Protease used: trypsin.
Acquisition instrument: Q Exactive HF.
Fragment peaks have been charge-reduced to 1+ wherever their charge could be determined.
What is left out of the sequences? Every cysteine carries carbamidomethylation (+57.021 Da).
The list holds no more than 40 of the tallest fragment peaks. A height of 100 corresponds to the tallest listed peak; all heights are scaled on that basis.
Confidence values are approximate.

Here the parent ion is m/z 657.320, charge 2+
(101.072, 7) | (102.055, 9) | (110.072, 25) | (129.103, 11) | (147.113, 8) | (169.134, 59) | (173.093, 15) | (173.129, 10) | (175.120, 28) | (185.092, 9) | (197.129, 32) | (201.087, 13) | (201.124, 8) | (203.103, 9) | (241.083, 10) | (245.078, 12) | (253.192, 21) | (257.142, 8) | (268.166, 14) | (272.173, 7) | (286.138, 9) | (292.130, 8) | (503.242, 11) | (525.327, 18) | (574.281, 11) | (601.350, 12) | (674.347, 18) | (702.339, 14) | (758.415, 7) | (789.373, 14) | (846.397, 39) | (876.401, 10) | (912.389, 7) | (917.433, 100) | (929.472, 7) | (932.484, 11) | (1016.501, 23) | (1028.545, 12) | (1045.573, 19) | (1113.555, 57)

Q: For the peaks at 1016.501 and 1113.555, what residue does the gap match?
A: That is a gap of 97.054, so it matches proline (P) (residue mass 97.053).

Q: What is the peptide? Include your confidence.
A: AEPVAGDAELGER
Assignment confidence: 99%

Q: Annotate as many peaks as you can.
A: 175.120 -> y1 | 674.347 -> y6 | 789.373 -> y7 | 846.397 -> y8 | 917.433 -> y9 | 1016.501 -> y10 | 1113.555 -> y11 | 201.087 -> b2 | 173.093 -> a2 | 169.134 -> internal PV-CO | 197.129 -> internal PV | 268.166 -> internal PVA | 102.055 -> E immonium